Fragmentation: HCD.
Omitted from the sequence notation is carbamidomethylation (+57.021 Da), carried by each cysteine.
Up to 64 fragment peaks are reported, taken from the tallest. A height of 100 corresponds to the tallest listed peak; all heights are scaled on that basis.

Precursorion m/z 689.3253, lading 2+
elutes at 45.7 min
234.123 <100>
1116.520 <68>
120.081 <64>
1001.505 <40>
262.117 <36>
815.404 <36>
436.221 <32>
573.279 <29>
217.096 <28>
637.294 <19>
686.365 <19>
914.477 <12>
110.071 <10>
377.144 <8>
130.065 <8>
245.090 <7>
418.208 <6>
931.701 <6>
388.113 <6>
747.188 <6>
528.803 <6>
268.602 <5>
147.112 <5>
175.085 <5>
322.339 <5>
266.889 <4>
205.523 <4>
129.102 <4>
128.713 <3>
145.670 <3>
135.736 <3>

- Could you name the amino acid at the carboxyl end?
  Lysine (K).

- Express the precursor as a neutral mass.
  That works out to 1376.636 Da: (m/z − 1.00728) × 2.

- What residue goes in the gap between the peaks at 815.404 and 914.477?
  The match is valine (V): gap 99.073, residue mass 99.068.

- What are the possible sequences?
  NFDSVELHGTMK (0.99)

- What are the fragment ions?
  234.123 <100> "a2"
1116.520 <68> "unassigned"
120.081 <64> "F immonium"
1001.505 <40> "y9"
262.117 <36> "b2"
815.404 <36> "y7"
436.221 <32> "y4"
573.279 <29> "y5"
217.096 <28> "unassigned"
637.294 <19> "unassigned"
686.365 <19> "y6"
914.477 <12> "y8"
110.071 <10> "H immonium"
377.144 <8> "b3"
130.065 <8> "unassigned"
245.090 <7> "b2-17"
418.208 <6> "y4-18"
931.701 <6> "unassigned"
388.113 <6> "unassigned"
747.188 <6> "unassigned"
528.803 <6> "unassigned"
268.602 <5> "unassigned"
147.112 <5> "y1"
175.085 <5> "unassigned"
322.339 <5> "unassigned"
266.889 <4> "unassigned"
205.523 <4> "unassigned"
129.102 <4> "y1-18"
128.713 <3> "unassigned"
145.670 <3> "unassigned"
135.736 <3> "unassigned"